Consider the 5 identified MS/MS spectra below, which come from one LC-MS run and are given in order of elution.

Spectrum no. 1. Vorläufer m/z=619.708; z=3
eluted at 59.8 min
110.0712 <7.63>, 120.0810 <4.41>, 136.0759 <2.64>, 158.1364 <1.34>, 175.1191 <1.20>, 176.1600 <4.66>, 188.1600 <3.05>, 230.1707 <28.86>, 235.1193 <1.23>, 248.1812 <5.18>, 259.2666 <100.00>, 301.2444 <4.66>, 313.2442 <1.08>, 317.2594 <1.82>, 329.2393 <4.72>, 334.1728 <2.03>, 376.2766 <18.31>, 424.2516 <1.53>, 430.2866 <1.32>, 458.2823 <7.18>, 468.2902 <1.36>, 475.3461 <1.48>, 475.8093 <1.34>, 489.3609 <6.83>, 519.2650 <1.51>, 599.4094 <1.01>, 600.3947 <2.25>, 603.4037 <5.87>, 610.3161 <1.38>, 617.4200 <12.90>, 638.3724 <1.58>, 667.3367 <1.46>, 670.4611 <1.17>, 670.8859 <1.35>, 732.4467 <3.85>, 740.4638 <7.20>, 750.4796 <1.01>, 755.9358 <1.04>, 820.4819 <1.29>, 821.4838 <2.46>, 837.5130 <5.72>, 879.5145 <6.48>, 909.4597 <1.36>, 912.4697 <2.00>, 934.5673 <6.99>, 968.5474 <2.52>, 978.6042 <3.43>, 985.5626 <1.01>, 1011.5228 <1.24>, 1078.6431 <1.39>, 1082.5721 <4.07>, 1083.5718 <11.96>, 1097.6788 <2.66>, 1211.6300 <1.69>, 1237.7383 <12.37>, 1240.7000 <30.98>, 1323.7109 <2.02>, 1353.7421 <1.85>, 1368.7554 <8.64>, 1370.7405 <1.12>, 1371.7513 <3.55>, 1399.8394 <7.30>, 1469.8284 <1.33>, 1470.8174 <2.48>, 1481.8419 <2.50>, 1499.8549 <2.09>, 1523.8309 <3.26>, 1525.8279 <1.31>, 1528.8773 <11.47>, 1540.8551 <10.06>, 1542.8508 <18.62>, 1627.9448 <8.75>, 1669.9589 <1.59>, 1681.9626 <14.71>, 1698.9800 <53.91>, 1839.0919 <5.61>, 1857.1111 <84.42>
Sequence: (tmt)-VEYK(tmt)FDQLK(tmt)
Estimated probability: 0.99
Annotated peaks:
120.0810 F immonium
136.0759 Y immonium
230.1707 tag ion
301.2444 a1
329.2393 b1
376.2766 y1
430.2866 a2
458.2823 b2
489.3609 y2
599.4094 y3-H2O
600.3947 y3-NH3
617.4200 y3
732.4467 y4
755.9358 y8-H2O++
879.5145 y5
978.6042 b4
1240.7000 b6
1368.7554 b7
1399.8394 y7
1481.8419 b8
1528.8773 y8
1857.1111 parent

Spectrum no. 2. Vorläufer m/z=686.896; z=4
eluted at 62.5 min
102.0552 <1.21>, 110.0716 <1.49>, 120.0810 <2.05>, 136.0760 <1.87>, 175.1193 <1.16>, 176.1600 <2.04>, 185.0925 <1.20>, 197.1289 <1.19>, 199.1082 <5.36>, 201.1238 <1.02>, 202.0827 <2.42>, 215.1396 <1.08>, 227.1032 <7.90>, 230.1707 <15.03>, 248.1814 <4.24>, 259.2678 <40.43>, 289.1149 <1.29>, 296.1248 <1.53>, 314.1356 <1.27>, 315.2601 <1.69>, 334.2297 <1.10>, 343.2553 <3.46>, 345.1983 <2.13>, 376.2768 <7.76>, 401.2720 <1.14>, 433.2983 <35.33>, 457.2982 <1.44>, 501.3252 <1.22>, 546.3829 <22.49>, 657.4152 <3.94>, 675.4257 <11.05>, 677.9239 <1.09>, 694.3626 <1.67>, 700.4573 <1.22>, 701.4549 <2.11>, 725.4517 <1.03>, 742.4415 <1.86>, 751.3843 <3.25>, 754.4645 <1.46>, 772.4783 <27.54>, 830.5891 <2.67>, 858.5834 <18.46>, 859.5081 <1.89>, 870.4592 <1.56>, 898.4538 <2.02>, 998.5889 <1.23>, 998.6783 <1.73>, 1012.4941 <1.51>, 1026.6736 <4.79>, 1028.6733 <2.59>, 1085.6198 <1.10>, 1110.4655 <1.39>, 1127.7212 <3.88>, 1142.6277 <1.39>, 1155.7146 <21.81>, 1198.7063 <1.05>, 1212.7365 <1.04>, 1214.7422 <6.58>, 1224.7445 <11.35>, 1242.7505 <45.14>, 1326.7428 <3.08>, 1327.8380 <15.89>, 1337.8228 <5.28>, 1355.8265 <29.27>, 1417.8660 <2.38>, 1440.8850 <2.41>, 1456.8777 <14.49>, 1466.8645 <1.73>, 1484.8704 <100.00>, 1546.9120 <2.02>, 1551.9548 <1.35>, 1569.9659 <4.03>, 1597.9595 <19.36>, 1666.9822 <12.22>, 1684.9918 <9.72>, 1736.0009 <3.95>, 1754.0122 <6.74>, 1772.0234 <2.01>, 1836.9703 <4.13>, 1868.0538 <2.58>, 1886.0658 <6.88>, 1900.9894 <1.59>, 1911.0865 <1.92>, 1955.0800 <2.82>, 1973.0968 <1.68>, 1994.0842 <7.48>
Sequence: (tmt)-LSAK(tmt)PAESIEISSNSPEIGK(tmt)
Estimated probability: 0.99
Annotated peaks:
102.0552 E immonium
185.0925 internal SP
199.1082 internal PE-CO
201.1238 internal SI
202.0827 internal SN
227.1032 internal PE
230.1707 tag ion
289.1149 internal SSN
296.1248 internal SPE-H2O
314.1356 internal SPE
315.2601 a1
343.2553 b1
376.2768 y1
433.2983 y2
501.3252 b3
546.3829 y3
657.4152 y4-H2O
675.4257 y4
754.4645 y5-H2O
772.4783 y5
830.5891 a4
858.5834 b4
859.5081 y6
998.6783 a6
1026.6736 b6
1127.7212 a7
1155.7146 b7
1224.7445 b8-H2O
1242.7505 b8
1327.8380 a9
1337.8228 b9-H2O
1355.8265 b9
1456.8777 a10
1466.8645 b10-H2O
1484.8704 b10
1569.9659 a11
1597.9595 b11
1666.9822 b12-H2O
1684.9918 b12
1754.0122 b13-H2O
1772.0234 b13
1868.0538 b14-H2O
1886.0658 b14
1955.0800 b15-H2O
1973.0968 b15

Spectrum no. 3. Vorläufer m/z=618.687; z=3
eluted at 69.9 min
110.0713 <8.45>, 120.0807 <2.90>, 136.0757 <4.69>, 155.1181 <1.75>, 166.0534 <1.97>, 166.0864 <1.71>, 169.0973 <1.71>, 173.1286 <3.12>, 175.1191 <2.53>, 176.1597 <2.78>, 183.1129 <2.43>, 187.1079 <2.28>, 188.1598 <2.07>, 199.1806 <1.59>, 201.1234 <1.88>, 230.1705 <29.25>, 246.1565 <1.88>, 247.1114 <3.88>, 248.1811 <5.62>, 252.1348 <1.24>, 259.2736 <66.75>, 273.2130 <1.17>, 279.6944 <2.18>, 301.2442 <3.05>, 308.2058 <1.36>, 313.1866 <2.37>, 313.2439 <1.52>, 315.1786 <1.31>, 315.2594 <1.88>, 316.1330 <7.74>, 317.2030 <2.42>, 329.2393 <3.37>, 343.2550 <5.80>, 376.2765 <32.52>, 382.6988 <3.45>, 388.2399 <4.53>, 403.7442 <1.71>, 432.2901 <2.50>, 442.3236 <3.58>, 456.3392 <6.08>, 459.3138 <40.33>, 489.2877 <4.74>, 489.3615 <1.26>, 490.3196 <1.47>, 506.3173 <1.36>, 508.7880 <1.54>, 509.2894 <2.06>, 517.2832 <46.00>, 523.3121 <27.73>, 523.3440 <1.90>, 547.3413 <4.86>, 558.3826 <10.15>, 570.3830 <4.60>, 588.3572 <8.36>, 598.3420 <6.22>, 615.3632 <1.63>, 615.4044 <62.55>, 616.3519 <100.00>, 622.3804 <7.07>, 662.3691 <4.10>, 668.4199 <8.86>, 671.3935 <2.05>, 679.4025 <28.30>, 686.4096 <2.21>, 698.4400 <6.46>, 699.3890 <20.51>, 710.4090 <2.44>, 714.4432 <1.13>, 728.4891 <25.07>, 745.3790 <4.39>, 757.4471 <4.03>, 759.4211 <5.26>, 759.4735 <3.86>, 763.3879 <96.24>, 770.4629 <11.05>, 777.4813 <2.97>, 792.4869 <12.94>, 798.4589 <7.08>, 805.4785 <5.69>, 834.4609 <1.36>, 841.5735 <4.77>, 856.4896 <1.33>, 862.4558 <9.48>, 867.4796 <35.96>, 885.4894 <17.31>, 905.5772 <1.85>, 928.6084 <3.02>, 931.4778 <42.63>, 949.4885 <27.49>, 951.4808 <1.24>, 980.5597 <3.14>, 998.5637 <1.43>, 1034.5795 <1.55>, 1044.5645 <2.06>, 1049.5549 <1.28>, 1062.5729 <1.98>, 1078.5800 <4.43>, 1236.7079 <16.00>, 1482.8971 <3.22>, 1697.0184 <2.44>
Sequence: (tmt)-SAEVM(ox)VSILGVM(ox)K(tmt)
Estimated probability: 0.99
Annotated peaks:
169.0973 internal VS-H2O
173.1286 internal SI-CO
183.1129 internal SI-H2O
187.1079 internal VS
201.1234 internal SI
230.1705 tag ion
247.1114 internal VM(ox)
317.2030 b1
376.2765 y1
388.2399 b2
459.3138 y2-CH4SO
489.2877 a3
517.2832 b3
523.3121 y2
558.3826 y3-CH4SO
588.3572 a4
598.3420 b4-H2O
615.4044 y4-CH4SO
616.3519 b4
622.3804 y3
679.4025 y4
699.3890 b5-CH4SO
728.4891 y5-CH4SO
745.3790 b5-H2O
763.3879 b5
792.4869 y5
798.4589 b6-CH4SO
834.4609 a6
841.5735 y6-CH4SO
862.4558 b6
885.4894 b7-CH4SO
905.5772 y6
928.6084 y7-CH4SO
931.4778 b7-H2O
949.4885 b7
1034.5795 a8
1044.5645 b8-H2O
1062.5729 b8

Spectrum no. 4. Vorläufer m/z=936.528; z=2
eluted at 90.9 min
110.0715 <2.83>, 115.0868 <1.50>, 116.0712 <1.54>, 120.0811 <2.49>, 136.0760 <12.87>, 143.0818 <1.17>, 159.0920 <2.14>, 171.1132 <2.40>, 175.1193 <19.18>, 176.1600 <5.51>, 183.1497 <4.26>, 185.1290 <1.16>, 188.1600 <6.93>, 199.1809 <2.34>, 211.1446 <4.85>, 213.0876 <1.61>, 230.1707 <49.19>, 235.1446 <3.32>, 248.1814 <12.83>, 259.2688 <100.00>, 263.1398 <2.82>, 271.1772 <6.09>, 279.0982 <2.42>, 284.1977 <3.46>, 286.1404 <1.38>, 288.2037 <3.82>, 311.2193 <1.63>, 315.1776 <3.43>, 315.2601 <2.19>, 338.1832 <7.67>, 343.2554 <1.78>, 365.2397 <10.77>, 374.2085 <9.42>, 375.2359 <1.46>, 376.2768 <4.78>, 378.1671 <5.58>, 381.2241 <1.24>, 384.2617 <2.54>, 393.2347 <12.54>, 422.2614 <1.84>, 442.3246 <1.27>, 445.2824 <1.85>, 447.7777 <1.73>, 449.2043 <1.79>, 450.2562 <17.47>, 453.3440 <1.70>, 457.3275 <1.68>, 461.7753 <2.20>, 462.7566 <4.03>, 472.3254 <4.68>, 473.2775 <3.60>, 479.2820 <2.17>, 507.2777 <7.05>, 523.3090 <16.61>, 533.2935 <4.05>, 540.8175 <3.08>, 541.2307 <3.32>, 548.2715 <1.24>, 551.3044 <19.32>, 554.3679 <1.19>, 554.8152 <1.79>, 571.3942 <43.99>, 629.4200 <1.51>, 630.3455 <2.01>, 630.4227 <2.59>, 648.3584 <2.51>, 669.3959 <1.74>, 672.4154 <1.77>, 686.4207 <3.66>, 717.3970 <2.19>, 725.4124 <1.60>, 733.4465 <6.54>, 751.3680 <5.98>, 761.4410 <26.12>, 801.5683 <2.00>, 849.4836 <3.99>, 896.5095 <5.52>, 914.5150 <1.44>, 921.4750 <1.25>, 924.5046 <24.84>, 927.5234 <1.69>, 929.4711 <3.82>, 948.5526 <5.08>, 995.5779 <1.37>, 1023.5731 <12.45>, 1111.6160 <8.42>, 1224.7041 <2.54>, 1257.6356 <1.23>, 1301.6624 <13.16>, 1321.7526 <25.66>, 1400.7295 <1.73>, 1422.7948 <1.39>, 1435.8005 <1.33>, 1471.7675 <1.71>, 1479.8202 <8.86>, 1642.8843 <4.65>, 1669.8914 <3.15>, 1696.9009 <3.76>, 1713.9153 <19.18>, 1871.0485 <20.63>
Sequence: (tmt)-YGTPLYVYDVALIR
Estimated probability: 0.99
Annotated peaks:
136.0760 Y immonium
171.1132 internal VA
175.1193 y1
183.1497 internal PL-CO
185.1290 internal AL
211.1446 internal PL
230.1707 tag ion
235.1446 internal YV-CO
263.1398 internal YV
271.1772 y2-NH3
279.0982 internal YD
284.1977 internal VAL
286.1404 internal DVA
288.2037 y2
365.2397 a1
374.2085 internal PLY
378.1671 internal VYD
384.2617 y3-NH3
393.2347 b1
422.2614 a2
449.2043 internal YDVA
450.2562 b2
472.3254 y4
473.2775 internal PLYV
523.3090 a3
533.2935 b3-H2O
541.2307 internal YVYD
551.3044 b3
554.3679 y5-NH3
571.3942 y5
630.3455 b4-H2O
648.3584 b4
669.3959 y6-NH3
686.4207 y6
733.4465 a5
751.3680 internal PLYVYD
761.4410 b5
849.4836 y7
896.5095 a6
924.5046 b6
927.5234 parent-H2O++
948.5526 y8
995.5779 a7
1023.5731 b7
1111.6160 y9
1224.7041 y10
1301.6624 b9
1321.7526 y11
1400.7295 b10
1422.7948 y12
1471.7675 b11
1479.8202 y13

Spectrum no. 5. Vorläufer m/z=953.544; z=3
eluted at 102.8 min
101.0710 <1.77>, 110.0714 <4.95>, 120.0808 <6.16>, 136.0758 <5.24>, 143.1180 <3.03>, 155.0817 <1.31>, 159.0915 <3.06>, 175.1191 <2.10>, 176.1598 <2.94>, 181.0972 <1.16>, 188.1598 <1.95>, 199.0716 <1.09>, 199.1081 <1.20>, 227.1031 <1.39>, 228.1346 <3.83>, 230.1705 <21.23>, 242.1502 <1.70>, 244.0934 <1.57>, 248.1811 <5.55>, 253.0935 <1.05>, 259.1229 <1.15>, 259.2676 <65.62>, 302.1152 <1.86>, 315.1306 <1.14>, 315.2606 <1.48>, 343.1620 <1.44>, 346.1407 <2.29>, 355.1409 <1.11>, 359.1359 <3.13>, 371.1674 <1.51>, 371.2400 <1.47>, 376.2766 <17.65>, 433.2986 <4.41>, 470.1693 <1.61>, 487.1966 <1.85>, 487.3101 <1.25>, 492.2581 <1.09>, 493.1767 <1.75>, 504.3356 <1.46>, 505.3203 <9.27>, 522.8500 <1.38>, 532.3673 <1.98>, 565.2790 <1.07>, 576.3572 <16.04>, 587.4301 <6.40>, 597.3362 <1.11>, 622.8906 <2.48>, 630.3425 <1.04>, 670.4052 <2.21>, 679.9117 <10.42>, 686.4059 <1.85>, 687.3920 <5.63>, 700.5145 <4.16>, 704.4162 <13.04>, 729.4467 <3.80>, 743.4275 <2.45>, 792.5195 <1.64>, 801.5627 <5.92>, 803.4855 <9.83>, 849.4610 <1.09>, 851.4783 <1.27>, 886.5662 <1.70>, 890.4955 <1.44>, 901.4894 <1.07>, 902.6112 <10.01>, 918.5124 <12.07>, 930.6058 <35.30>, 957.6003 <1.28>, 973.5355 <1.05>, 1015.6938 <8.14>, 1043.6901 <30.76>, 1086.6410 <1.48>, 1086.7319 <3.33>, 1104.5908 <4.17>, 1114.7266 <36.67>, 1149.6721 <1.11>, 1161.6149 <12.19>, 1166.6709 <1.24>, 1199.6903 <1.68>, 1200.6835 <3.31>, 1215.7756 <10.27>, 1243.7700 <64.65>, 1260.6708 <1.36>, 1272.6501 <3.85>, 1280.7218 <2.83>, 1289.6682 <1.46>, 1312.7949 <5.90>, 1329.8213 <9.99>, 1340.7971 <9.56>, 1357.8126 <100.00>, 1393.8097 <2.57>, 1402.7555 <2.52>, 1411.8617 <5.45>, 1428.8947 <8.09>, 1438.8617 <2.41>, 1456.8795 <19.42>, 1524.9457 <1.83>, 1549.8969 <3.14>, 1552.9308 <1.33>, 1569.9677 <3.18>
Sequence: (tmt)-K(tmt)LTELAENVLQGWDVQAEK(tmt)
Estimated probability: 0.99
Annotated peaks:
101.0710 Q immonium
159.0915 W immonium
228.1346 internal VQ
230.1705 tag ion
242.1502 internal LQ
244.0934 internal EN
302.1152 internal WD
315.1306 internal AEN
343.1620 internal ENV
359.1359 internal GWD
376.2766 y1
487.1966 internal QGWD
487.3101 y2-H2O
505.3203 y2
576.3572 y3
587.4301 b1
670.4052 b8-H2O++
686.4059 y4-H2O
687.3920 y4-NH3
700.5145 b2
704.4162 y4
801.5627 b3
803.4855 y5
901.4894 y6-NH3
902.6112 a4
918.5124 y6
930.6058 b4
1015.6938 a5
1043.6901 b5
1086.7319 a6
1104.5908 y7
1114.7266 b6
1161.6149 y8
1215.7756 a7
1243.7700 b7
1272.6501 y9-NH3
1289.6682 y9
1329.8213 a8
1340.7971 b8-NH3
1357.8126 b8
1402.7555 y10
1428.8947 a9
1438.8617 b9-H2O
1456.8795 b9
1552.9308 b10-NH3
1569.9677 b10

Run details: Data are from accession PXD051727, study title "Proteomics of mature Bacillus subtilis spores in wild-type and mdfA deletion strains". The origin of the sample is Bacillus subtilis PY79. The protease used was trypsin. Instrument = Orbitrap Fusion.